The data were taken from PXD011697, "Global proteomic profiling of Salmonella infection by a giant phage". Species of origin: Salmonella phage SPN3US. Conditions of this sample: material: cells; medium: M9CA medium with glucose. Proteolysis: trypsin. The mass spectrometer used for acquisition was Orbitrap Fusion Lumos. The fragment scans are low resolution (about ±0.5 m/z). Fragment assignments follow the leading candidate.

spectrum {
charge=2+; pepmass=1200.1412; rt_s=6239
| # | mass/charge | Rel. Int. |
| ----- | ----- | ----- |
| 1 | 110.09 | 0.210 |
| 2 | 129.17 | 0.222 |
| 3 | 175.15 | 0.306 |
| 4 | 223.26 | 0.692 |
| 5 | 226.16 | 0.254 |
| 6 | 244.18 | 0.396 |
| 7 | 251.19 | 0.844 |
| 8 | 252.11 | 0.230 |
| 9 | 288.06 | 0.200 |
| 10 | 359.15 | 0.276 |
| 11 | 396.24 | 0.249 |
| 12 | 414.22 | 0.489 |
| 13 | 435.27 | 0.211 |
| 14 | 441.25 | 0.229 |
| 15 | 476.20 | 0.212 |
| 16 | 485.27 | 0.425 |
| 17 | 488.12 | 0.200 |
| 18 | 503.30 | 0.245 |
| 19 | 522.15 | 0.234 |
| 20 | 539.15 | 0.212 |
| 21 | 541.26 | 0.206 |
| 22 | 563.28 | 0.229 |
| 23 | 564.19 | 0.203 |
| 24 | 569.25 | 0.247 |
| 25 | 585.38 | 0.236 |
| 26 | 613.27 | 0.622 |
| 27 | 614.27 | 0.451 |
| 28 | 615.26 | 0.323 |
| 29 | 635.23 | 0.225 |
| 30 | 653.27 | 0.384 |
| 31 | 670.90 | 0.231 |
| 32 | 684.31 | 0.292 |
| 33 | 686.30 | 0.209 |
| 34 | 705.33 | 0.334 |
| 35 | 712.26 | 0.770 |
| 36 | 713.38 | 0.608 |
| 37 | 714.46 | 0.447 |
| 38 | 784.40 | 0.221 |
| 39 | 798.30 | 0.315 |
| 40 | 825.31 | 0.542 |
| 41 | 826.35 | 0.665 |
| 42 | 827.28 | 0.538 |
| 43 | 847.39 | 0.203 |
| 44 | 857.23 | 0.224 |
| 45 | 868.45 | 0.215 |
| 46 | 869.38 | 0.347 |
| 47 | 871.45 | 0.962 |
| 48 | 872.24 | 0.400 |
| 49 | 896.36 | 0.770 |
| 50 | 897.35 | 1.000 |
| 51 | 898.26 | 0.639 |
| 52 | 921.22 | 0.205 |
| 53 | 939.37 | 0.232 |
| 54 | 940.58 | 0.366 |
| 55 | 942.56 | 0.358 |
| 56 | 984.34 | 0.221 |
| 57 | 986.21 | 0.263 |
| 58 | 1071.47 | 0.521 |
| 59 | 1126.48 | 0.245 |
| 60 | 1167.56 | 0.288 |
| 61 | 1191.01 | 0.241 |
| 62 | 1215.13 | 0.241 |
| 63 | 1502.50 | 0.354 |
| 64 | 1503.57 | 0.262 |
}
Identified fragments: {"y5": 503.30, "y9": 871.45, "y11": 1071.47, "y14++": 686.30, "b3": 414.22, "b4": 485.27, "b7": 784.40, "y1-H2O": 129.17, "b3-H2O": 396.24, "b6-H2O": 653.27, "b8-NH3": 896.36, "precursor-H2O++": 1191.01}
Proposed sequence: VWQASVIEDATQSLPGTILAATK, 0.90
PTMs: none; Elemental formula: C107H175N27O35; Monoisotopic mass: 2398.2744 Da; Intensity explained: 21%; Cleavages seen: 7 of 22; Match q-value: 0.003; Order not fixed by the main ion series: V1-Q3, S5-I7, E8-D9, A10-Q12, S13-L14, P15-I18, L19-K23